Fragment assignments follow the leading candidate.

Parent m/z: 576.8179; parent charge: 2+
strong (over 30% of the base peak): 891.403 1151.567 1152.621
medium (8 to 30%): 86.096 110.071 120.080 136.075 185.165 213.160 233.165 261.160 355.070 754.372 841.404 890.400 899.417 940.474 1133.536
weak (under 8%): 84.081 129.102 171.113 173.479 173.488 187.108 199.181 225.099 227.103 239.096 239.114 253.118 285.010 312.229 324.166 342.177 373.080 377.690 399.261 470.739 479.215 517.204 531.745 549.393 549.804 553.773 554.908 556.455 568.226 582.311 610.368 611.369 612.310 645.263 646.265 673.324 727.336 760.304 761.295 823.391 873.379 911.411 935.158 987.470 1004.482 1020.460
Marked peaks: 342.177 [y3 +HSV]; 754.372 [y7]; 377.690 [y7 2+]; 841.404 [y8 +S]; 940.474 [y9 +V]; 470.739 [y9 2+]; 213.160 [b2 +LV]; 312.229 [b3 +V]; 399.261 [b4 +S]; 187.108 [y2-H2O]; 324.166 [y3-H2O]; 823.391 [y8-H2O]; 185.165 [a2]; 1152.621 [parent]; 86.096 [L/I immonium]; 110.071 [H immonium]
Possible peptides:
  LVVSPDSIHSV: fairly confident, 90%
Mass error: +2.3 ppm
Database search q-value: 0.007
Protein: Transmembrane protein 43 (TMEM43, Q9BTV4)
Organism: Homo sapiens
Precursor neutral mass: 1151.621 Da

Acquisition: Species sampled: Homo sapiens. Sample conditions: run type: fraction series; strain: SK-N-MC expressing HLA-A*02:01; material: cells; health: Ewing sarcoma; treatment: untreated; extract: HLA class I peptides (bb7.2 immunoprecipitation); fraction: 9. The analysis was done without digesting the sample with a protease. These spectra were measured on Orbitrap Fusion.